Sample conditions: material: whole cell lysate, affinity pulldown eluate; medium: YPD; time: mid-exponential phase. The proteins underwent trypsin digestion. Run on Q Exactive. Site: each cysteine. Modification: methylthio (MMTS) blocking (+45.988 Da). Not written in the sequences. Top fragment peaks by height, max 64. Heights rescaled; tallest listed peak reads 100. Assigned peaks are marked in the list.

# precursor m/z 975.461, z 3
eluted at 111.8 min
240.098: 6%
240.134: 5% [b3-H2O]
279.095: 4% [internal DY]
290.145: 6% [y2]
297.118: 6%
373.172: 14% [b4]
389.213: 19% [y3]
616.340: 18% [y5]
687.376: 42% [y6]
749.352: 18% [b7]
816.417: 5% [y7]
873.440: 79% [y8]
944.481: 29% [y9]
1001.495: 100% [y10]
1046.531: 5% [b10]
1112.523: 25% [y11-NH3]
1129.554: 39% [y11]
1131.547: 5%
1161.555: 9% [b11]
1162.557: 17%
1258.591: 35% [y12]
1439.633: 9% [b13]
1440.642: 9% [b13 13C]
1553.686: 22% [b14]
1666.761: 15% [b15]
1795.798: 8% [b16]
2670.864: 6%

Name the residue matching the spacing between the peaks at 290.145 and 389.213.
The observed gap, 99.068, agrees with the residue mass of valine (V), 99.068.

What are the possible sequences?
VSADYGRPSLDYDNLEQGAGEANIVDR
Reliability: high
Also possible: n/a

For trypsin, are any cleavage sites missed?
Zero.

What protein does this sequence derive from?
Phospholipid-transporting ATPase DNF1 (DNF1, P32660), residues 357 to 383.

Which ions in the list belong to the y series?
y2, y3, y5, y6, y7, y8, y9, y10, y11 and y12.